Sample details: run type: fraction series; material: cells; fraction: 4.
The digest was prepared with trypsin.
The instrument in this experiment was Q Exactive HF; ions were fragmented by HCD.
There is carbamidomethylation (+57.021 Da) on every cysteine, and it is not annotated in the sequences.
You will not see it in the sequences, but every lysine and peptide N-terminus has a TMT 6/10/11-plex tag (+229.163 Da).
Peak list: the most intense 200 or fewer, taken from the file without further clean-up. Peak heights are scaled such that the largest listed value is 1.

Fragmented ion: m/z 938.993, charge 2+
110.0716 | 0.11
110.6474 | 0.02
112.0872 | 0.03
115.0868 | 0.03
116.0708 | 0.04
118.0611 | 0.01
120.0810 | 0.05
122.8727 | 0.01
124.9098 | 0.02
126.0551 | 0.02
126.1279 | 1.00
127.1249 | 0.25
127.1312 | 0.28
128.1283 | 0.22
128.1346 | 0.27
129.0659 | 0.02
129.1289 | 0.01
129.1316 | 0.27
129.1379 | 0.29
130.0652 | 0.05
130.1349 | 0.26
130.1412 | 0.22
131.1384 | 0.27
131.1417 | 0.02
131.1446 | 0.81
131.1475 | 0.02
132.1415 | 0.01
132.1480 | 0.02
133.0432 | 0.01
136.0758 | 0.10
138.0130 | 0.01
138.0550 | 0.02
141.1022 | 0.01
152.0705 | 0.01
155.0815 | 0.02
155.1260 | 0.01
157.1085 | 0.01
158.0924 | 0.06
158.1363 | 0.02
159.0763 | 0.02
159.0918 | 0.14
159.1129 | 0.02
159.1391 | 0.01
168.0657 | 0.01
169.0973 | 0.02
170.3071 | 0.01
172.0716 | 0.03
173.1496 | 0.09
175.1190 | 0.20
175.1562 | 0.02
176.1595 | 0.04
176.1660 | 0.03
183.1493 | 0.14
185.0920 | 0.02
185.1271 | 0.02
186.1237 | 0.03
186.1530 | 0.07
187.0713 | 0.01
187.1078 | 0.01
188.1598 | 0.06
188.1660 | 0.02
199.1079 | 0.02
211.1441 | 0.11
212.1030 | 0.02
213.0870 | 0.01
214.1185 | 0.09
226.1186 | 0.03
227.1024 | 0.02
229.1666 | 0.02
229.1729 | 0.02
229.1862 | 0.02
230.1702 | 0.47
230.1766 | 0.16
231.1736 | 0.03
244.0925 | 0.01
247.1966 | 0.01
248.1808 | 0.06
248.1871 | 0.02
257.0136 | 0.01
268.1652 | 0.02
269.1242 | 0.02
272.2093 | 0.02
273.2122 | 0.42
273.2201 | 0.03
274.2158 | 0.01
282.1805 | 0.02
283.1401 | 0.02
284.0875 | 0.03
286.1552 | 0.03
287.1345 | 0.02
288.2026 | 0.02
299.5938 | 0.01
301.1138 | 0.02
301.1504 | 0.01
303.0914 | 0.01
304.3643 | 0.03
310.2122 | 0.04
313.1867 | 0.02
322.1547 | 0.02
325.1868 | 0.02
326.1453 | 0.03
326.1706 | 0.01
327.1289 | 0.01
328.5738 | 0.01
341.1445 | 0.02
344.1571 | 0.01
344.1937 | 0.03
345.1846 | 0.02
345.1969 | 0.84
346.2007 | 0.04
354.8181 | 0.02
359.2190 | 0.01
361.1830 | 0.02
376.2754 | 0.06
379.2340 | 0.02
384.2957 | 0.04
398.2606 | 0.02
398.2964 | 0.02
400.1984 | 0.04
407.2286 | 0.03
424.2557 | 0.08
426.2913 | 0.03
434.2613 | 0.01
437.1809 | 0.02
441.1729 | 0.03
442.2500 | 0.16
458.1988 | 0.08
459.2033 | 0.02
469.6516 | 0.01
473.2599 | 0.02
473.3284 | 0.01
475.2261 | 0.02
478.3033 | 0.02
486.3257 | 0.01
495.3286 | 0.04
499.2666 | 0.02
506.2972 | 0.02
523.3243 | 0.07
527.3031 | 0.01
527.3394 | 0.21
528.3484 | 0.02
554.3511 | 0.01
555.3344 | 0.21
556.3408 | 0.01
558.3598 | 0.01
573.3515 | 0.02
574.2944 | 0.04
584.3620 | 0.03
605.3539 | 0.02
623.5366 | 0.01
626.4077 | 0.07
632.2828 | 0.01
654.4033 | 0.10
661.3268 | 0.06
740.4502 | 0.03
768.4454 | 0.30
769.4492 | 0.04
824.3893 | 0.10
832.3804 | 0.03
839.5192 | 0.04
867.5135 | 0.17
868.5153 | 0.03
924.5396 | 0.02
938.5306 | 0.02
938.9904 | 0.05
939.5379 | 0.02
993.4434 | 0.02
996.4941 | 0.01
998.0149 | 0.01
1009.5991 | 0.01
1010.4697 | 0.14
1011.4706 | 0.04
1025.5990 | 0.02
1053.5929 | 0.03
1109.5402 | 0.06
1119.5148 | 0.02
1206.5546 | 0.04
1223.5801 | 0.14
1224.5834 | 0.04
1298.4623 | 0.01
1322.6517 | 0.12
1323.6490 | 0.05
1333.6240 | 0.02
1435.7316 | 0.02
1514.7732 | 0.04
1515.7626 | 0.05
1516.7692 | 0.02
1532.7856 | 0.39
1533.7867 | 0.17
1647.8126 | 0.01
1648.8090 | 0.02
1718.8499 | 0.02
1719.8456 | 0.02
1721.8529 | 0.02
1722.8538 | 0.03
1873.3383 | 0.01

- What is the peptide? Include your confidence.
  DPIVNVWYSVNGER
Conf.: near certain, 99%

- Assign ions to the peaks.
  y1 at 175.1190 | y3 at 361.1830 | y4 at 475.2261 | y5 at 574.2944 | y6 at 661.3268 | y7 at 824.3893 | y8 at 1010.4697 | y9 at 1109.5402 | y10 at 1223.5801 | y11 at 1322.6517 | y12 at 1435.7316 | y13 at 1532.7856 | b1 at 345.1969 | b2 at 442.2500 | b3 at 555.3344 | b4 at 654.4033 | b5 at 768.4454 | b6 at 867.5135 | b7 at 1053.5929 | y1-H2O at 157.1085 | y1-NH3 at 158.0924 | y2-NH3 at 287.1345 | y3-NH3 at 344.1571 | y4-NH3 at 458.1988 | y8-NH3 at 993.4434 | y10-NH3 at 1206.5546 | y13-H2O at 1514.7732 | y13-NH3 at 1515.7626 | a3 at 527.3394 | a4 at 626.4077 | a5 at 740.4502 | a6 at 839.5192 | a7 at 1025.5990 | precursor++ at 938.9904 | GE-CO internal at 159.0763 | SV-CO internal at 159.1129 | SV-H2O internal at 169.0973 | NG internal at 172.0716 | PI-CO internal at 183.1493 | VN-CO internal at 186.1237 | GE internal at 187.0713 | SV internal at 187.1078 | PI internal at 211.1441 | VN internal at 214.1185 | SVN-H2O internal at 283.1401 | VW internal at 286.1552 | NGE internal at 301.1138 | SVN internal at 301.1504 | PIV internal at 310.2122 | VNV internal at 313.1867 | NVW internal at 400.1984 | PIVN internal at 424.2557 | WYS internal at 437.1809 | VNVW internal at 499.2666 | PIVNV internal at 523.3243 | R-NH3 immonium at 112.0872 | Y immonium at 136.0758 | W immonium at 159.0918 | intact tag at 230.1702 | reporter at 126.1279 | reporter at 127.1249 | reporter at 127.1312 | reporter at 128.1283 | reporter at 128.1346 | reporter at 129.1289 | reporter at 129.1316 | reporter at 129.1379 | reporter at 130.1349 | reporter at 130.1412 | reporter at 131.1384 | reporter at 131.1417 | reporter at 131.1446 | reporter at 131.1475 | reporter isotope at 132.1480 | intact tag isotope at 231.1736 | b1 isotope at 346.2007 | y4-NH3 isotope at 459.2033 | b3 isotope at 556.3408 | b5 isotope at 769.4492 | b6 isotope at 868.5153 | y8 isotope at 1011.4706 | y10 isotope at 1224.5834 | y11 isotope at 1323.6490 | y13-NH3 isotope at 1516.7692 | y13 isotope at 1533.7867

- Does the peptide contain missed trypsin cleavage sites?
  No site was missed.